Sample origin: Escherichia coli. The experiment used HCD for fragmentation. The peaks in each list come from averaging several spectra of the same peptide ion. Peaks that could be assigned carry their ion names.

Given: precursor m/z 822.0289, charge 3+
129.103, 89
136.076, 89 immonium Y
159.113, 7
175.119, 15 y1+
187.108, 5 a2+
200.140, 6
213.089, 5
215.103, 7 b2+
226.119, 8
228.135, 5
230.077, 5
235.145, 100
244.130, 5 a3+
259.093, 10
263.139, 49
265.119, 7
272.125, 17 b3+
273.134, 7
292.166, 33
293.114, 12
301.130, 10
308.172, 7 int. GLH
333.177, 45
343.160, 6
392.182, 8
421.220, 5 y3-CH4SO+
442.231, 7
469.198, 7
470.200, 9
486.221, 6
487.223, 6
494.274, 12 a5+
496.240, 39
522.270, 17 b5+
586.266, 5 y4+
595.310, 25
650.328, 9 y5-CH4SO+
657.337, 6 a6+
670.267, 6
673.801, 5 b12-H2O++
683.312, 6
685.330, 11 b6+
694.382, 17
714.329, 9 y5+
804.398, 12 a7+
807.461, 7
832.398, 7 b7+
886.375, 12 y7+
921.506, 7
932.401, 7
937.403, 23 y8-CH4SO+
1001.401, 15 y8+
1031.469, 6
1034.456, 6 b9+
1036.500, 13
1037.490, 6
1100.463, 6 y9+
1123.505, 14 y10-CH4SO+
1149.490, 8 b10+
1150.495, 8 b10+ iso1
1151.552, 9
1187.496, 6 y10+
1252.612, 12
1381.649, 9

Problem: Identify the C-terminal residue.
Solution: Arginine, written R.

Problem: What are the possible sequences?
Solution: VDGLHYFSDDKSVDGDQTYM(ox)R
Posterior probability: 0.99

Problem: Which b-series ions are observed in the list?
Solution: b2, b3, b5, b6, b7, b9 and b10.

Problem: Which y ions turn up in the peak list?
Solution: y1, y4, y5, y7, y8, y9 and y10.

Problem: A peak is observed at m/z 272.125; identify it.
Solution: mz=272.125; ion=b3+; description=the first 3 residues (VDG), charge 1+